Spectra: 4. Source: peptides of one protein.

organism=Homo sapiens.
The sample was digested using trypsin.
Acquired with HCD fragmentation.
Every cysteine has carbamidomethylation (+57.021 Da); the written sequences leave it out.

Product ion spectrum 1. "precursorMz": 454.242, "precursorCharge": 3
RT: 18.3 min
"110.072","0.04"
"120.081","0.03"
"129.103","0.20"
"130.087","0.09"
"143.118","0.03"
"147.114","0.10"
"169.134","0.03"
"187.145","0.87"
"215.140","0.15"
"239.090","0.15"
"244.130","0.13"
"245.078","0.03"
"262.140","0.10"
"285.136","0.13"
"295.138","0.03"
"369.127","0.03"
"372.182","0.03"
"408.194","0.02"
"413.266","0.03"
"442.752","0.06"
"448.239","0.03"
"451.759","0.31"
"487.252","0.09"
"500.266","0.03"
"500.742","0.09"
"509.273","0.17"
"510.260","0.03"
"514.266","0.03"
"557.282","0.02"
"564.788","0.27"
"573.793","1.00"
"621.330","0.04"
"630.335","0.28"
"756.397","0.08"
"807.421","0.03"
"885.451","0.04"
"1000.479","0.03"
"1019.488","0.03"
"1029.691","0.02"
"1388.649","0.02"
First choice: TLEDLRKNEDK
Match confidence: 99%
Fragment matches: 573.793 [y9^2]; 187.145 [a2]; 451.759 [y7^2]; 630.335 [y10^2]; 564.788 [y9-H2O^2]; 129.103 [y1-H2O]; 509.273 [y8^2]; 215.140 [b2]; 244.130 [y2-H2O]; 262.140 [y2]; 147.114 [y1]; 130.087 [y1-NH3]; 442.752 [y7-H2O^2]; 621.330 [y10-H2O^2]; 245.078 [int. ED]; 514.266 [int. EDLR]; 448.239 [p-H2O^3]; 500.266 [y8-H2O^2]

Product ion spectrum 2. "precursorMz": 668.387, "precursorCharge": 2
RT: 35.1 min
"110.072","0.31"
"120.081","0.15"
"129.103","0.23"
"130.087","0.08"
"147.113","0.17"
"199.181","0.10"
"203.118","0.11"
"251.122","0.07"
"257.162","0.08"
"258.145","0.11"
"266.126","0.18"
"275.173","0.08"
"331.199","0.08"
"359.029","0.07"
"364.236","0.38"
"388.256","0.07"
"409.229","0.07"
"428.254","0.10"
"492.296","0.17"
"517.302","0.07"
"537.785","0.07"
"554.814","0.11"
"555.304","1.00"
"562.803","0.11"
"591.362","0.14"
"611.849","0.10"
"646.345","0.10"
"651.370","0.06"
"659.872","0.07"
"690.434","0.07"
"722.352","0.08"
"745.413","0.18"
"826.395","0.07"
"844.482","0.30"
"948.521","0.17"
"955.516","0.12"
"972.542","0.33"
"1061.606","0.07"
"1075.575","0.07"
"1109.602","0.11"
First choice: LLHQVVEQ[Deamidated]LQK
Match confidence: 99%
Fragment matches: 555.304 [y9^2]; 364.236 [b3]; 972.542 [y8]; 110.072 [Imm-H]; 844.482 [y7]; 129.103 [y1-H2O]; 266.126 [int. HQ]; 745.413 [y6]; 948.521 [b8]; 492.296 [b4]; 147.113 [y1]; 591.362 [b5]; 955.516 [y8-NH3]; 1109.602 [y9]; 258.145 [y2-NH3]; 646.345 [y5]; 611.849 [y10^2]; 199.181 [a2]; 257.162 [y2-H2O]; 130.087 [y1-NH3]; 275.173 [y2]; 388.256 [y3]; 517.302 [y4]; 690.434 [b6]; 659.872 [p-NH3^2]; 1061.606 [b9]

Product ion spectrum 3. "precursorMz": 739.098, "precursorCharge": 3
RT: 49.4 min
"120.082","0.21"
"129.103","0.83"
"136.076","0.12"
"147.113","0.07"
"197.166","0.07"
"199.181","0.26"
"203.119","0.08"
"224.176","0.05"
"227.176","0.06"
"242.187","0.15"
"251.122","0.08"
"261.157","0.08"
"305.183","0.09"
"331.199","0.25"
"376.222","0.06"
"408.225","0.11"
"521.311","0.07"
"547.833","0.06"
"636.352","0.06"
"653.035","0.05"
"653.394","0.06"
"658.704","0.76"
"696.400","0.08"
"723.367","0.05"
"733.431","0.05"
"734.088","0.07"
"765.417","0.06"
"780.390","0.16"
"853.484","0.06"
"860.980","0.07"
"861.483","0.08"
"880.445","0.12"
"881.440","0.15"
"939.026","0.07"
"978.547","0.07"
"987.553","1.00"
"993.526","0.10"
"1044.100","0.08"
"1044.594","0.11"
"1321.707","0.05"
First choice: KLPGVGTKIAEKIDEFLATGK
Match confidence: 99%
Fragment matches: 987.553 [y19^2]; 129.103 [y1-H2O]; 658.704 [y19^3]; 120.082 [Imm-F]; 242.187 [b2]; 880.445 [y8]; 1044.594 [y20^2 iso1]; 993.526 [y9]; 305.183 [y3]; 861.483 [y16^2 iso1]; 1044.100 [y20^2]; 696.400 [y20^3]; 147.113 [y1]; 860.980 [y16^2]; 978.547 [y19-H2O^2]; 939.026 [y18^2]; 765.417 [y7]; 376.222 [y4]; 547.833 [b11^2]; 653.394 [b7]; 224.176 [b2-H2O]; 1321.707 [y12]

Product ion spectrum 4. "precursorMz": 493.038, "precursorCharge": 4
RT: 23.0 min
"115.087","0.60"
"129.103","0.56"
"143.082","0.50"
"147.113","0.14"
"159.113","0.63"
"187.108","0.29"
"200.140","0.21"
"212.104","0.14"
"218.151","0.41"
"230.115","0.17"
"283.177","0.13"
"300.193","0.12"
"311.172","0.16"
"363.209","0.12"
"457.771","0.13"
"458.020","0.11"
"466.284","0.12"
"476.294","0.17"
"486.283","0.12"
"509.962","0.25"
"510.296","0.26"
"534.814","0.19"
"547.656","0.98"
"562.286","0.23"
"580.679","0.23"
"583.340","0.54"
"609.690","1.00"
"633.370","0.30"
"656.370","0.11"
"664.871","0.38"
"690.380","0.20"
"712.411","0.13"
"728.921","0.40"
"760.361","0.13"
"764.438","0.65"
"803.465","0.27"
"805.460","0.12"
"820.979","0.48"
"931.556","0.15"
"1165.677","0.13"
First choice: AASVIAKYPHKIKSGAEAK
Match confidence: 99%
Fragment matches: 609.690 [y17^3]; 547.656 [y15^3]; 764.438 [y14^2]; 159.113 [int. SV-CO]; 115.087 [a2]; 129.103 [y1-H2O]; 583.340 [y11^2]; 143.082 [b2]; 820.979 [y15^2]; 218.151 [y2]; 728.921 [y13^2]; 664.871 [y12^2]; 633.370 [y18^3]; 187.108 [int. SV]; 803.465 [y8]; 510.296 [y14^3 iso1]; 509.962 [y14^3]; 580.679 [y16^3]; 562.286 [y6]; 200.140 [y2-H2O]; 690.380 [y7]; 534.814 [y10^2]; 230.115 [b3]; 311.172 [b4-H2O]; 931.556 [y9]; 147.113 [y1]; 212.104 [b3-H2O]; 1165.677 [y11]; 457.771 [y9-NH3^2]; 486.283 [y13^3]; 466.284 [y9^2]; 300.193 [int. SVI]

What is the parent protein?
DNA polymerase beta (POLB, P06746).

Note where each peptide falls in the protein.
AASVIAKYPHKIKSGAEAK (42-60), KLPGVGTKIAEKIDEFLATGK (61-81), TLEDLRKNEDK (121-131), LLHQVVEQLQK (210-220).

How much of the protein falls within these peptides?
19%, that is 62 of 335 residues.